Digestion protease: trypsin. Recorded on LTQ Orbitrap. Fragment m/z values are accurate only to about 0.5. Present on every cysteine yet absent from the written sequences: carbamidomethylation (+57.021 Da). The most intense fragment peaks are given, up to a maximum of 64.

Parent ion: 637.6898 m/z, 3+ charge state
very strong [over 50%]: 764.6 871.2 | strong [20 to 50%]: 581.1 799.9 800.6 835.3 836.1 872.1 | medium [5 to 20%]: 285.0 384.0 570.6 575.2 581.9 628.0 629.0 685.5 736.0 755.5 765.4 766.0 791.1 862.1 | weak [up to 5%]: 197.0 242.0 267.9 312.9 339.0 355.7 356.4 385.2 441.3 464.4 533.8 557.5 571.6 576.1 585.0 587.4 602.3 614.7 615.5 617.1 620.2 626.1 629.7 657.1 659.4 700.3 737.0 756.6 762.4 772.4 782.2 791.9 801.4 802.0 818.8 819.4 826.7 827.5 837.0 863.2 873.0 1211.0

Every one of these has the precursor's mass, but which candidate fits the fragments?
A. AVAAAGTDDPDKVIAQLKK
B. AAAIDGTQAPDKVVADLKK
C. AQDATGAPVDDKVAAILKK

A = AVAAAGTDDPDKVIAQLKK. Matched b and y ions stand at 19 for A, 5 for B and 4 for C.

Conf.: 0.99
What each peak is: y11++ (628.0); y12++ (685.5); y13++ (736.0); y14++ (764.6); y15++ (799.9); y15+++ (533.8); y16++ (835.3); y17++ (871.2); y17+++ (581.1); b3 (242.0); b4 (312.9); b5 (384.0); b17++ (818.8); y17-H2O++ (862.1); b5 isotope (385.2)